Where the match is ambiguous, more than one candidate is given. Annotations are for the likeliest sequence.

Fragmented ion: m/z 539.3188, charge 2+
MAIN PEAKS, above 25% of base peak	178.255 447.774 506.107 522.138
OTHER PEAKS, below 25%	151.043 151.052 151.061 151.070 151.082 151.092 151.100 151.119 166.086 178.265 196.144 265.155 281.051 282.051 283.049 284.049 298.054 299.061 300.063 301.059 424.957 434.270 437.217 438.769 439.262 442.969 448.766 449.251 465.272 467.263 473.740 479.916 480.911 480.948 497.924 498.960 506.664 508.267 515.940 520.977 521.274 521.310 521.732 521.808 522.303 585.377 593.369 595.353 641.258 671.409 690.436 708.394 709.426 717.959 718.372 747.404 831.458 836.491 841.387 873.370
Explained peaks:
166.09 → y1
265.16 → y2
465.27 → y4
593.37 → y5
708.39 → y6
836.49 → y7
467.26 → b4-H2O
595.35 → b5-H2O
709.43 → b6-NH3
447.77 → b8-H2O++
Candidates: {"QLKDKISVF": "90%"}
Modifications: none
Theoretical neutral mass: 1076.6230 Da
Precursor error: +0.0 ppm
Source protein: Protein rogdi homolog (ROGDI, Q9GZN7)

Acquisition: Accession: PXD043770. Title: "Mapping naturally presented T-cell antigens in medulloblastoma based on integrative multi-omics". Species sampled: Homo sapiens. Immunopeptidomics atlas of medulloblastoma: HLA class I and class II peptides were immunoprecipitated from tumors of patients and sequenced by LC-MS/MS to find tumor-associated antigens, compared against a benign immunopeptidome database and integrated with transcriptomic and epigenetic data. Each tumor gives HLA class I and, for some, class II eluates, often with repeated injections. Was there a digestion step? No, the peptides were measured without protease treatment. Fragment spectra were generated by CID and measured on Orbitrap Fusion Lumos.